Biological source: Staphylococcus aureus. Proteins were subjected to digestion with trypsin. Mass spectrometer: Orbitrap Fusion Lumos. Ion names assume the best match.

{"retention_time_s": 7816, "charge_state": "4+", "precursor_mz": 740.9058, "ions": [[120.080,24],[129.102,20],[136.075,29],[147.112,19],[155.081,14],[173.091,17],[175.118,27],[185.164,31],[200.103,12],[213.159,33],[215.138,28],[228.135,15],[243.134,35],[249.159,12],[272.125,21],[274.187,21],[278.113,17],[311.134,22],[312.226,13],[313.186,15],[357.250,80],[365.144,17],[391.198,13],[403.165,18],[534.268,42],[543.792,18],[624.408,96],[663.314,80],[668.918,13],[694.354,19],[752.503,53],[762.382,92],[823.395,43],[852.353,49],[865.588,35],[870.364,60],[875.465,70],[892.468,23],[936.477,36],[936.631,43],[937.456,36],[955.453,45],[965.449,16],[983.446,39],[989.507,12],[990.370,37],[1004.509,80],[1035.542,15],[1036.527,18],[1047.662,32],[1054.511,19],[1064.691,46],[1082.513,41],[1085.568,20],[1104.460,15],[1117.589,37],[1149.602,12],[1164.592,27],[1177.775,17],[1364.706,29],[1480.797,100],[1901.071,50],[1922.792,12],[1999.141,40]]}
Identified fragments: y1-H2O (129.102); imm(Y) (136.075); y1 (147.112); a2 (173.091); b3-H2O (311.134); AIQ internal (313.186); y3 (357.250); IYN internal (391.198); y6 (624.408); y7 (752.503); b7-H2O (852.353); y8 (865.588); b7 (870.364); y9 (936.631); a8 (955.453); b8 (983.446); y10-NH3 (1047.662); y10 (1064.691); b9 (1082.513); y11 (1177.775); parent(2+) (1480.797)
Ranked matches:
* EAQEIYNIVLEAETSAIQAIKPGIPLK + a sodium ion in place of a proton (+21.982 Da) (site open) (0.40)
Neutral mass: 2959.594 Da